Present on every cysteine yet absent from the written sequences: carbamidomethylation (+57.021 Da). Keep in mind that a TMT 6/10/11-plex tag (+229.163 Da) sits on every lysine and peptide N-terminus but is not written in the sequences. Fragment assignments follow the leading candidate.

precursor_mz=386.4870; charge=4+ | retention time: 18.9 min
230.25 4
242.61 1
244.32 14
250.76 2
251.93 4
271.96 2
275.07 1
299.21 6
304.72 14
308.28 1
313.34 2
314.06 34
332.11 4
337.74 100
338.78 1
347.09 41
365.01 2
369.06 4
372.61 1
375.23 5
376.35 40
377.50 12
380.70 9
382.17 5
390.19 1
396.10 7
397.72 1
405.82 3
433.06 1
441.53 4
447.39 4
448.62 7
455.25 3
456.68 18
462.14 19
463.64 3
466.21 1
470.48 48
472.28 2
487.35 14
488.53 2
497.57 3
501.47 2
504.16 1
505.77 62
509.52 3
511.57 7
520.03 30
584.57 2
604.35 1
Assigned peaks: y1 +K 376.35, b6(2+) 470.48, b6(3+) 314.06, b7(2+) +V 520.03, b7(3+) 347.09, y2-18 487.35, y2-18 13C 488.53
Possible peptides:
* RRPGGWVEK (confidence 0.95)
Formula: C64[13C]8H117N19[15N]2O16
Precursor mass error: -0.5 ppm
Matched intensity: 37%
Protein match: Sodium/potassium-transporting ATPase subunit alpha-1 (ATP1A1, P05023)

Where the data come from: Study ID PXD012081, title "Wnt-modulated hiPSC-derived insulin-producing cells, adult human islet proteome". The biological material was derived from Homo sapiens. Sample conditions: run type: fraction series; material: hiPSC-derived pancreatic endocrine cells and adult pancreatic islets (mixed in TMT pool); extract: basic pH reversed-phase peptide fraction. Digestion protease: trypsin. These are CID spectra acquired on Orbitrap Fusion. Low-resolution MS/MS; allow 0.5 m/z on fragment masses.